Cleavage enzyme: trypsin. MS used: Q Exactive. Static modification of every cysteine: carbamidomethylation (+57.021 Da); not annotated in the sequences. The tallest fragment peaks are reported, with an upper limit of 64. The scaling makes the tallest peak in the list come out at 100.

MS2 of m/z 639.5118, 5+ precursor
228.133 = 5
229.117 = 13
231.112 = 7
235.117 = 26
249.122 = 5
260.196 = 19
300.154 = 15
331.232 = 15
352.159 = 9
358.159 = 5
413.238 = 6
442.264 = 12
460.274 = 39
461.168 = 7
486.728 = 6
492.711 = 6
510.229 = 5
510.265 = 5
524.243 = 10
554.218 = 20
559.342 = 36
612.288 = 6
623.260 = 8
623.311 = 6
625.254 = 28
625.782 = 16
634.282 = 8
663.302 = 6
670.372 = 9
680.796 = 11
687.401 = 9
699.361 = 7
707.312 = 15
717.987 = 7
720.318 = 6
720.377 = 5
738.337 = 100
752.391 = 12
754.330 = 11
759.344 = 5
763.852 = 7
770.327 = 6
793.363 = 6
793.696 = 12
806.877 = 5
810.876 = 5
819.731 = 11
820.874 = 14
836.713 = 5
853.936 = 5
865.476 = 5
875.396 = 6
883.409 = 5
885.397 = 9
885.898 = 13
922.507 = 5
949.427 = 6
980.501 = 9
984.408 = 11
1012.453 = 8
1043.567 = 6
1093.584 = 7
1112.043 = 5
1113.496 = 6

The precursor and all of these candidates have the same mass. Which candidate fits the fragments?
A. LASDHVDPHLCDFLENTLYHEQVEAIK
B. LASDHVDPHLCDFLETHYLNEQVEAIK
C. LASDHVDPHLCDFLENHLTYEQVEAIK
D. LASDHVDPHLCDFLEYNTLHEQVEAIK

B fits best.

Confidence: 99%
Ion assignments:
  228.13 int(LN)
  229.12 int(VE)
  235.12 int(PH)
  260.20 y2+
  300.15 int(VEA)
  331.23 y3+
  352.16 int(DHV)
  413.24 int(VEAI)
  442.26 y4-H2O+
  460.27 y4+
  486.73 b9++
  524.24 b5+
  559.34 y5+
  623.26 int(PHLCD)
  623.31 b6+
  663.30 b17+++
  670.37 y6-NH3+
  680.80 b12++
  687.40 y6+
  738.34 b7+
  754.33 b13++
  770.33 int(PHLCDF)
  793.36 b20+++
  793.70 b20+++ isotope
  810.88 b14++
  875.40 b15++
  1043.57 y9+